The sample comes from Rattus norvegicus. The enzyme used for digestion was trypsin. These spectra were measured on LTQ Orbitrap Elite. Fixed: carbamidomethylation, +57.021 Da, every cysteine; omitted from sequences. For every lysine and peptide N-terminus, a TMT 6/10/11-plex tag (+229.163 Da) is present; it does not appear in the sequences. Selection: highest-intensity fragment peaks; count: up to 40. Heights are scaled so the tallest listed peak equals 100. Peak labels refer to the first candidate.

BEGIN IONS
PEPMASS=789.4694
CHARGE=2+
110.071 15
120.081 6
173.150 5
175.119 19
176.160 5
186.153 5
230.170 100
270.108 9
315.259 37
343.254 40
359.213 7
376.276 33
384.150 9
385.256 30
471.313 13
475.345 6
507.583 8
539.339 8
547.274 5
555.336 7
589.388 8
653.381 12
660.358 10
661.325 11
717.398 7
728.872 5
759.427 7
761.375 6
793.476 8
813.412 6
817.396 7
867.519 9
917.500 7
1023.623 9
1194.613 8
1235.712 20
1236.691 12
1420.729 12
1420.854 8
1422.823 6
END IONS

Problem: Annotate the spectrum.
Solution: 376.276 is y1, 539.339 is y2, 653.381 is y3, 867.519 is y5, 343.254 is b1, 555.336 is b3, 315.259 is a1, 270.108 is PDG internal, 230.170 is tag ion

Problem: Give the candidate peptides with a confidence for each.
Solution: LPDGVTINYK [almost certain]

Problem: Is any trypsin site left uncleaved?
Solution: There are none.

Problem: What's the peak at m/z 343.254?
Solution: m/z: 343.254 | Ion: b1 | Description: the first residue (L), charge 1+

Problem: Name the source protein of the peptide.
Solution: Integrin beta-1 (Itgb1, P49134), residues 389 to 398.